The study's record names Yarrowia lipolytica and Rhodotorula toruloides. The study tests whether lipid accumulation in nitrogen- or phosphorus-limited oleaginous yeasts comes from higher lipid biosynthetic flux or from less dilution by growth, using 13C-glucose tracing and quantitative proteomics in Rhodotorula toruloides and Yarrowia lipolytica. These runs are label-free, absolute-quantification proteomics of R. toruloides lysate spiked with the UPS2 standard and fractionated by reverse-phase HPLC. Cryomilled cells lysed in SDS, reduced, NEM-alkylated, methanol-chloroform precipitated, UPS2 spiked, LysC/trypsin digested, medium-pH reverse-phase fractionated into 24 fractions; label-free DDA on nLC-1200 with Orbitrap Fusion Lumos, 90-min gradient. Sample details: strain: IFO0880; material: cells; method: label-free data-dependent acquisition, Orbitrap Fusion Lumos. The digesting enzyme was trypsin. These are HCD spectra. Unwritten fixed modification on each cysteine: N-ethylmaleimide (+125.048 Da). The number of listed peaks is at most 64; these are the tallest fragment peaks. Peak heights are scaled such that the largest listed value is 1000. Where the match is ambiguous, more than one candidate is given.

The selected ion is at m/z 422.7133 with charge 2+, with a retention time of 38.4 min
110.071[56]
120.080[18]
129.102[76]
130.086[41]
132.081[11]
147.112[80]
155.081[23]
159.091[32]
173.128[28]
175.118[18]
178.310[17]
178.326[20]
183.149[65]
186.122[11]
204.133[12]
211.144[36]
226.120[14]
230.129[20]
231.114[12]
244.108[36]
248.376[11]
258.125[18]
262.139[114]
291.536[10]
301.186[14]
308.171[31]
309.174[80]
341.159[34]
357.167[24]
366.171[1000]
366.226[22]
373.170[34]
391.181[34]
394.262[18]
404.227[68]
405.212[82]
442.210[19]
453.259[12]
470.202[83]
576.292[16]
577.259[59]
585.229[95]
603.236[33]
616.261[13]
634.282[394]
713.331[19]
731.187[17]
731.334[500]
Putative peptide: LPGWEDK (secure)
Chemical formula: C39H57N9O12
Mass error: -0.7 ppm
Explained intensity: 79%
Cleavages seen: 6 of 6
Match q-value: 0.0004
Residues the ladder does not order: none
Assigned peaks:
y6(2+)	366.171
y6	731.334
y5	634.282
y2	262.139
internal-PGWED	585.229
internal-PGWE	470.202
y1	147.112
y1-H2O	129.102
a2	183.149
y4	577.259
y1-NH3	130.086
internal-GW	244.108
b2	211.144
y3	391.181
y3-H2O	373.170
internal-PGW	341.159
imm. W	159.091
y6-H2O(2+)	357.167
internal-PG	155.081